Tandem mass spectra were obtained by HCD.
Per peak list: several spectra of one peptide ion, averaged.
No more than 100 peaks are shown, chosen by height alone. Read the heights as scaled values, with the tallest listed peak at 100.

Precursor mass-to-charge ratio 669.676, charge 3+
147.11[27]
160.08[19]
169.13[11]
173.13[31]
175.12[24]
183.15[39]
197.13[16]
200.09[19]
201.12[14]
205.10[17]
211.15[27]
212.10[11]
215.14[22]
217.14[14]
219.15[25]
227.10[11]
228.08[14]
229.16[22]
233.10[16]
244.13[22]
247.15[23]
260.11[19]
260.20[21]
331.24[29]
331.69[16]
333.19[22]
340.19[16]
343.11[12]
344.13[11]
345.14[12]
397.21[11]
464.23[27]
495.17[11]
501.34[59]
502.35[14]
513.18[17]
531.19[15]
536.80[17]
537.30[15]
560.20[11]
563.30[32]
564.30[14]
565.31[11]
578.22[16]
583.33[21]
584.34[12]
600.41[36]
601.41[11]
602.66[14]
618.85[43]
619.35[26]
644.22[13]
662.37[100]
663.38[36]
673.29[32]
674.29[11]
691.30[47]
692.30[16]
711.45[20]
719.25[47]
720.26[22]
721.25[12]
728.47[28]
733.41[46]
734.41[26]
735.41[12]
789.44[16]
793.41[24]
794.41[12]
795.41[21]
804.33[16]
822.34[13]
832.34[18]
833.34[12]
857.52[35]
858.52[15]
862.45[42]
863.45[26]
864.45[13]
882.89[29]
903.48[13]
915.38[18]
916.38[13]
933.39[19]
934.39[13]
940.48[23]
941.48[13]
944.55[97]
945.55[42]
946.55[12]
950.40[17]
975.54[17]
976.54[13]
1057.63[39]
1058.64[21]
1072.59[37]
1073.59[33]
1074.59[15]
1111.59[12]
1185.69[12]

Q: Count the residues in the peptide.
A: The peptide is 18 residues long.

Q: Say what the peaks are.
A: y1 at 147.11, a2 at 205.10, b2 at 233.10, y2 at 260.20, y3 at 331.24, b3-H2O at 344.13, internal SEQ at 345.14, y5 at 501.34, y5 iso1 at 502.35, b5-H2O at 560.20, b5 at 578.22, y11-H2O^2+ at 584.34, y6 at 600.41, y6 iso1 at 601.41, b6-H2O at 673.29, b6-H2O iso1 at 674.29, b6 at 691.30, b6 iso1 at 692.30, y7-NH3 at 711.45, y7 at 728.47, b7-H2O at 804.33, b7 at 822.34, y8 at 857.52, y8 iso1 at 858.52, b8-NH3 at 933.39, b8-NH3 iso1 at 934.39, y9 at 944.55, y9 iso1 at 945.55, y9 iso2 at 946.55, b8 at 950.40, y10 at 1057.63, y10 iso1 at 1058.64, y11 at 1185.69

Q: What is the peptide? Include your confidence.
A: {"MTESELMQLSEQVGLALK": 0.99}